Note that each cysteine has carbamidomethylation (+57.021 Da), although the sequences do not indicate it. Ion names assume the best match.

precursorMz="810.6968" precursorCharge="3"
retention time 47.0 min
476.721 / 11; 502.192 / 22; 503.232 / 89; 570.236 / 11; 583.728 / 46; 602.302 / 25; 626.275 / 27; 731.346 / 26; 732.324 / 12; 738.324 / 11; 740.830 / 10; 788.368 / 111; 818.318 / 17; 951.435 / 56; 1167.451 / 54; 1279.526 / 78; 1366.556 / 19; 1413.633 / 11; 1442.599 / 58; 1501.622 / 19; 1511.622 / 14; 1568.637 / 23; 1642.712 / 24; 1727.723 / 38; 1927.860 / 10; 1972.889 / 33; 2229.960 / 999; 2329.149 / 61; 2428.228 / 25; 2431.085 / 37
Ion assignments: 2229.96 is y19, 788.37 is y7, 503.23 is y4, 951.44 is y8, 1972.89 is y17, 731.35 is y6, 602.30 is y5, 1642.71 is b14, 1366.56 is b12, 1413.63 is y12, 1927.86 is b17
Proposed sequence: SIPCYGTTHADYIYGEVPCAR (confidence 90%)
Modifications: only the fixed ones | Share of listed intensity explained: 71% | Bond coverage: 9 of 20 | Neutral mass: 2429.069 Da | Order not fixed by the main ion series: S1-I2, P3-C4, Y5-H9, A10-Y12, P18-R21

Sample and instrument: The protein sample was treated with trypsin for digestion.